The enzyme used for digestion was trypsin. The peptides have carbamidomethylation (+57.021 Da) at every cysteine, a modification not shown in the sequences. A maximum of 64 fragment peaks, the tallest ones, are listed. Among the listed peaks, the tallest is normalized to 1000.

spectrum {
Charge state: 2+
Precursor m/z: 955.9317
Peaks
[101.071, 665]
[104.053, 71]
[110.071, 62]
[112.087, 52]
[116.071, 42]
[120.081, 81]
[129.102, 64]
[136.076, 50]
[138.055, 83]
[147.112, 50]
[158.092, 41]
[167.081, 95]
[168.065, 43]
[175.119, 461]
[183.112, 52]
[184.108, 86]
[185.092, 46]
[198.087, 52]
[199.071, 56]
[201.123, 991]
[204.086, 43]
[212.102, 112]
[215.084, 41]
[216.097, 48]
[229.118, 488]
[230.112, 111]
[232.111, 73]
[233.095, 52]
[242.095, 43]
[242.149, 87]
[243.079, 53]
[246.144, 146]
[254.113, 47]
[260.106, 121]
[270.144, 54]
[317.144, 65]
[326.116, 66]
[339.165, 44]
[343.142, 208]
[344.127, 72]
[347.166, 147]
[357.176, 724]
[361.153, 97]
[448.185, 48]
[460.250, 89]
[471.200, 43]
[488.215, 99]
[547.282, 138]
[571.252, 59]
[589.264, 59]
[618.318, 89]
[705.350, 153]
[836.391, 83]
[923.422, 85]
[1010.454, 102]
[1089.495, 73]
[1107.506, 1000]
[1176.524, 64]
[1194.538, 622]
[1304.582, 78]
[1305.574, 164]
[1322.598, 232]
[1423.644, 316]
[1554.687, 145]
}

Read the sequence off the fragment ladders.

For precursor m/z 955.9317 and charge 2+: neutral mass 1909.849 Da.

y series, reading in from the C-terminus, initial value water plus a proton (19.018):
y1 175.119: +156.101 = R
y3 347.166: +172.047 = possibly D + G
y4 460.250: +113.084 = L/I
y5 547.282: +87.032 = S
y6 618.318: +71.036 = A
y7 705.350: +87.032 = S
y8 836.391: +131.041 = M
y9 923.422: +87.031 = S
y10 1010.454: +87.032 = S
y11 1107.506: +97.052 = P
y12 1194.538: +87.032 = S
y13 1322.598: +128.060 = Q
y14 1423.644: +101.046 = T
y15 1554.687: +131.043 = M
Delta (MH+ - last y): 356.17 = an open gap

The b series is read from the N-terminus and starts from a proton (1.007):
b2 229.118: +228.111 = possibly D + L/I, or E + V, or M + P
b3 357.176: +128.058 = Q
b4 488.215: +131.039 = M
b5 589.264: +101.049 = T

That gives <228.111>QMTQSPSSMSASL<172.047>R; these steps do not settle the rest. Each L may be isoleucine.

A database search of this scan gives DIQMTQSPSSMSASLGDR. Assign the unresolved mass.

The gap of 228.111 is DI, calculated 228.111.
The gap of 172.047 is GD, calculated 172.048.
The peptide's calculated mass is 1909.851 Da.

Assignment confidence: very strong, 99%
Peak labels:
Q immonium	101.071
M immonium	104.053
R-NH3 immonium	112.087
y1-NH3	158.092
internal SP-H2O	167.081
y1	175.119
internal SP	185.092
internal QS-H2O	198.087
a2	201.123
internal TQ-H2O	212.102
internal MT-H2O	215.084
internal QS	216.097
b2	229.118
internal TQ	230.112
internal QM-CO	232.111
internal MT	233.095
internal IQ	242.149
internal QM	260.106
internal TQS	317.144
b3-H2O	339.165
internal QMT-H2O	343.142
y3	347.166
b3	357.176
internal QMT	361.153
internal MTQS	448.185
y4	460.250
b4	488.215
y5	547.282
b5-H2O	571.252
b5	589.264
y6	618.318
y7	705.350
y8	836.391
y9	923.422
y10	1010.454
y11-H2O	1089.495
y11	1107.506
y12-H2O	1176.524
y12	1194.538
y13-H2O	1304.582
y13-NH3	1305.574
y13	1322.598
y14	1423.644
y15	1554.687